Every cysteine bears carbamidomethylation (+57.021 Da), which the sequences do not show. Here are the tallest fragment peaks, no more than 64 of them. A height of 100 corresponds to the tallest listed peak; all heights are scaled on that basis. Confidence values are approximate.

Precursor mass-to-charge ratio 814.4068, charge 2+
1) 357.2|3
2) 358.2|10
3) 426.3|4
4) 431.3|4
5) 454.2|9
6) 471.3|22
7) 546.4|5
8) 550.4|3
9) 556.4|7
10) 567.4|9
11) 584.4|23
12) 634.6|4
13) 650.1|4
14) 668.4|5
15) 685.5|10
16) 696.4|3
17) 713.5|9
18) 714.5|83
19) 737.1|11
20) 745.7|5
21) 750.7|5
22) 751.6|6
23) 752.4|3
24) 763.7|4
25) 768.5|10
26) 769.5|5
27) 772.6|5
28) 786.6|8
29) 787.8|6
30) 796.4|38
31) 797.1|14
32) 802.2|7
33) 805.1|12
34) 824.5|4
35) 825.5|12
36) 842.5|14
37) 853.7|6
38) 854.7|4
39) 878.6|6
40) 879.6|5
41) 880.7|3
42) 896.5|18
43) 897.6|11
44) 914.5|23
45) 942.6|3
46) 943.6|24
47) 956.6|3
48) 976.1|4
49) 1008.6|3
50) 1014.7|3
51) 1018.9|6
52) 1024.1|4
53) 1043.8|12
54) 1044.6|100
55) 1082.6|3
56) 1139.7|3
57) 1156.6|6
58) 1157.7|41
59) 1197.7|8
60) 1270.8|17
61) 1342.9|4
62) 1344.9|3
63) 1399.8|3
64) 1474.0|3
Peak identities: 431.3 = y_3 +FEK(+8), 546.4 = y_4 +D, 714.5 = y_6 +PA, 842.5 = y_7 +Q, 943.6 = y_8 +T, 1044.6 = y_9 +T, 1157.7 = y_10 +I, 1270.8 = y_11 +L, 1399.8 = y_12 +E, 358.2 = b_3 +NNE, 471.3 = b_4 +L, 584.4 = b_5 +I, 685.5 = b_6 +T, 786.6 = b_7 +T, 914.5 = b_8 +Q, 1082.6 = b_10 +PA, 1197.7 = b_11 +D, 1344.9 = b_12 +F, 696.4 = y_6-H2O, 824.5 = y_7-H2O, 825.5 = y_7-NH3, 1139.7 = y_10-H2O, 454.2 = b_4-NH3, 567.4 = b_5-NH3, 668.4 = b_6-NH3, 768.5 = b_7-H2O, 896.5 = b_8-H2O, 556.4 = a_5, 897.6 = b_8-H2O 13C
Shortlist:
1) NNELITTQPADFEK(+8) [99%]
Modified residues: a heavy SILAC label on K14 | Chemical formula: C64[13C]6H110N16[15N]2O26 | Theoretical neutral mass: 1626.7981 Da | Precursor error: +0.6 ppm | Intensity explained: 69% | Protein's organism: Staphylococcus aureus | Residues the ladder does not order: P9-A10, E13-K14

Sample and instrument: The sample comes from Staphylococcus aureus subsp. aureus str. Newman. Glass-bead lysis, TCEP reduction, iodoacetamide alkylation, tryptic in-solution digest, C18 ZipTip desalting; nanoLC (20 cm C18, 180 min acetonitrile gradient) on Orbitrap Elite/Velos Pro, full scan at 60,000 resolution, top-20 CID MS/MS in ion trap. Digestion: trypsin. Fragmentation by CID. Fragment tolerance: 0.5 m/z.